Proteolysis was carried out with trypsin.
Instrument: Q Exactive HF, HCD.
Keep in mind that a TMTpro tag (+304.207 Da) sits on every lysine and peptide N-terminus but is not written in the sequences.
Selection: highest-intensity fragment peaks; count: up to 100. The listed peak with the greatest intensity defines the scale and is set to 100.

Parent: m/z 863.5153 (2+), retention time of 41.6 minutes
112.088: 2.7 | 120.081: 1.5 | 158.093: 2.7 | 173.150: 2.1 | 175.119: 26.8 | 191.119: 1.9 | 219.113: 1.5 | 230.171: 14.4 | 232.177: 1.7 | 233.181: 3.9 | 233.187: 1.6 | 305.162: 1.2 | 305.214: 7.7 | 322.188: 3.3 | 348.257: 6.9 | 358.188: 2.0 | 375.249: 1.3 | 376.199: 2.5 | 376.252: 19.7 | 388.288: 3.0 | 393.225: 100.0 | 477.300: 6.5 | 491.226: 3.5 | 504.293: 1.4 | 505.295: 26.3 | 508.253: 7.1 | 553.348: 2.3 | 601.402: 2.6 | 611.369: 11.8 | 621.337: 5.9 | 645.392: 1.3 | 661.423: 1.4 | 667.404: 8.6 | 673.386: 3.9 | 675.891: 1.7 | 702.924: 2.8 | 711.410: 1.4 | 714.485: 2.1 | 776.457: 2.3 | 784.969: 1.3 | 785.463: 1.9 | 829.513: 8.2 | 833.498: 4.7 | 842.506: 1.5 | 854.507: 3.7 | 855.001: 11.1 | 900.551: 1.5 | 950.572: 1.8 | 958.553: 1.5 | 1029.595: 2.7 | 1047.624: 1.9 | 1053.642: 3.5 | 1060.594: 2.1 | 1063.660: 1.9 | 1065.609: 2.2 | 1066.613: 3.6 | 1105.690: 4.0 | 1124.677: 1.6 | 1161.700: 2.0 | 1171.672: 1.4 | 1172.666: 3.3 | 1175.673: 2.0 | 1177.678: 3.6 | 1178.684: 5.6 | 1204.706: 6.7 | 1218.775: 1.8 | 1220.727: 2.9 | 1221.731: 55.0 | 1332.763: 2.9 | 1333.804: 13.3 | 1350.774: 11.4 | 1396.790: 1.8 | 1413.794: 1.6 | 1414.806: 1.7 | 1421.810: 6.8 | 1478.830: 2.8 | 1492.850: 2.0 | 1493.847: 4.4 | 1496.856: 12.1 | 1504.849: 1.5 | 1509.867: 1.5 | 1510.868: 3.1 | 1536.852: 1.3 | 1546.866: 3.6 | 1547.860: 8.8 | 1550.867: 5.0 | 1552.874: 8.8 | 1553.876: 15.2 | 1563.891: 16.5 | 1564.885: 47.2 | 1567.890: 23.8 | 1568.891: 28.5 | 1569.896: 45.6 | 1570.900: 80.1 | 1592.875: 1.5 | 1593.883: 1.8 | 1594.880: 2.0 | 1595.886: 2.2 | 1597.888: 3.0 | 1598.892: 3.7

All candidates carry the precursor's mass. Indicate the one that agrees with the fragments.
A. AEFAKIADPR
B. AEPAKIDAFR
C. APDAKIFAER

The answer is B, AEPAKIDAFR.

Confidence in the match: 0.99
Annotation:
ion	m/z
y3	393.225
y8	1221.731
y1	175.119
b2	505.295
b1	376.252
b7	1333.804
y8²⁺	611.369
y9	1350.774
prec-NH3²⁺	855.001
b7²⁺	667.404
int(PAKID)	829.513
intact tag	305.214
y4	508.253
a1	348.257
y8-NH3	1204.706
a2	477.300
y5	621.337
b5	1105.690
b4	673.386
prec-H2O²⁺	854.507
y4-NH3	491.226
y6	1053.642
y2	322.188
y9-H2O	1332.763
b8²⁺	702.924
y1-NH3	158.093
Imm-R-NH3	112.088
int(PAK)	601.402
y3-NH3	376.199
b5²⁺	553.348
b9²⁺	776.457
int(PAKI)	714.485
int(AF-CO)	191.119
b6	1218.775
y9²⁺	675.891
y7	1124.677
int(AF)	219.113
int(PAKIDA)	900.551
Imm-F	120.081
int(KID)	661.423
a4	645.392
y2-NH3	305.162